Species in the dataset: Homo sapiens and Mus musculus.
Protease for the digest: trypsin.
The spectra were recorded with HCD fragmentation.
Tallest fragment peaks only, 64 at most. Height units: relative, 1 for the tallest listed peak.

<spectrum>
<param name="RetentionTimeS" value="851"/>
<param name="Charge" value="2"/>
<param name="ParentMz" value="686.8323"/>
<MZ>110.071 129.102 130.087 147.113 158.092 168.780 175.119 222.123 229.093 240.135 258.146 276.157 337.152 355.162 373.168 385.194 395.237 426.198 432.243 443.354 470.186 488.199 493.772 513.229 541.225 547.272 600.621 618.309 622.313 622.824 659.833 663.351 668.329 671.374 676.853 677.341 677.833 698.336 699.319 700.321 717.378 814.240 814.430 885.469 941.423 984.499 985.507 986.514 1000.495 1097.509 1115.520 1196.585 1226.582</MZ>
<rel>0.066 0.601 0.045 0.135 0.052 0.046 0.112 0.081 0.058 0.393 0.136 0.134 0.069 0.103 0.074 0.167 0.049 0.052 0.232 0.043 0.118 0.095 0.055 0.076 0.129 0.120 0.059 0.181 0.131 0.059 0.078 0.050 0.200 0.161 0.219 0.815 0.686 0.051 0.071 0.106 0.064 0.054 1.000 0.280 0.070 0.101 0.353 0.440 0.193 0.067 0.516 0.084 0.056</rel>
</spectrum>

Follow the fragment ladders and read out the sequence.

The uncharged mass of the precursor at m/z 686.8323 (2+) is 1371.650 Da.

The y series goes from the C-terminus, and its starting value is water plus a proton (19.018):
y1 147.113: +128.095 = K
y2 276.157: +129.044 = E
y ion 432.243: +156.086 = a mass that would fit R, or G + V
y ion 547.272: +115.029 = D
y ion 618.309: +71.037 = A
y ion 717.378: +99.069 = V
y ion 814.430: +97.052 = P
y ion 885.469: +71.039 = A
y ion 1000.495: +115.026 = D
y ion 1115.520: +115.025 = D
Taking the last y ion from MH+ leaves 257.14 = a mass that would fit E + K, or R + T

We read the b series from the N-terminus, starting from a proton (1.007):
b2 258.146: +257.139 = a mass that would fit E + K, or R + T
b3 373.168: +115.022 = D
b4 488.199: +115.031 = D
b ion 941.423: +453.224 = a stretch of undetermined residues
b ion 1097.509: +156.086 = a mass that would fit R, or G + V
Subtracting water and the last b ion from MH+: 257.14 = a mass that would fit E + K, or R + T

Together the steps give <257.139>DDAPVAD<156.086>EK, with each open stretch written as its mass.

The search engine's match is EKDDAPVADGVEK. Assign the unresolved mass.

- EK: calculated 257.138, observed 257.139
- GV: calculated 156.090, observed 156.086
Whole peptide: calculated 1371.652 Da, measured 1371.650.

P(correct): 0.99
Matched peaks:
- 814.43: y(8)
- 677.83: precursor-H2O²⁺
- 129.10: y(1)-H2O
- 1115.52: y(11)
- 240.14: b(2)-H2O
- 885.47: y(9)
- 432.24: y(4)
- 1000.50: y(10)
- 618.31: y(6)
- 258.15: b(2)
- 147.11: y(1)
- 276.16: y(2)
- 622.31: y(12)²⁺
- 541.23: b(5)-H2O
- 547.27: y(5)
- 470.19: b(4)-H2O
- 355.16: b(3)-H2O
- 488.20: b(4)
- 373.17: b(3)
- 941.42: b(9)
- 1097.51: b(11)
- 717.38: y(7)
- 1226.58: y(12)-NH3
- 130.09: y(1)-NH3